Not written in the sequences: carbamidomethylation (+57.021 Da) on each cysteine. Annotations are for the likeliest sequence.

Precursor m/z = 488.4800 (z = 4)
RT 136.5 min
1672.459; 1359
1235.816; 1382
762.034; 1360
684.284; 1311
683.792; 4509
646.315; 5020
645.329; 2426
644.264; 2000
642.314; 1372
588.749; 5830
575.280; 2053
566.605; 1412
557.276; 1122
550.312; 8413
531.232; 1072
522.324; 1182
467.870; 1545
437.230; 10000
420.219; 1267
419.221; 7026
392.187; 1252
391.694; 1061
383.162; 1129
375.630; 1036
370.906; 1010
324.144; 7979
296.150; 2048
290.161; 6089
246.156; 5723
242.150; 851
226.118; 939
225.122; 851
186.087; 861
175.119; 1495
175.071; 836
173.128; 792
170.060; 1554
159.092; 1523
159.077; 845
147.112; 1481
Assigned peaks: b3 at 437.230 | b4 at 550.312 | b2 at 324.144 | b3-H2O at 419.221 | y10 2+ at 588.749 | y2 at 246.156 | y6 at 646.315 | y5 at 575.280 | a2 at 296.150 | y11-NH3 2+ at 644.264 | y12 3+ at 467.870 | Imm-W at 159.092 | y1 at 175.119 | y7 2+ at 392.187 | y5-H2O at 557.276 | y9 2+ at 531.232 | int(PQ) at 226.118
Leading candidate: HWILPQDYDHAQ(deam)AEAR
Confidence: 0.90
Alternatives: n/a
PTMs: deamidation on Q12; Precursor error: -5.7 ppm; Bonds covered: 10 of 15; Source protein: Reticulocalbin-1 (RCN1, Q15293); Protein positions: 271-286; Measured neutral mass: 1949.891 Da; Order not shown by the fragments: H1-W2, P5-Q6, Y8-D9, Q12-E14

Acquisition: Source species: Homo sapiens. The study develops improved snoRNA-based (47snoMEN) vectors for gene knock-down and protein replacement in human cells. SILAC proteomics compared the steady-state proteome of a stable U2OS GFP-SMN1 protein replacement line made with the 47snoMEN vector against the parental U2OS line, in three independent experiments with peptide fractionation. Recorded for this sample: strain: U2OS; material: whole cell lysate; method: SILAC (light vs heavy arginine), Q Exactive Top10 DDA. Proteolytic enzyme: trypsin. Fragmentation was carried out by HCD.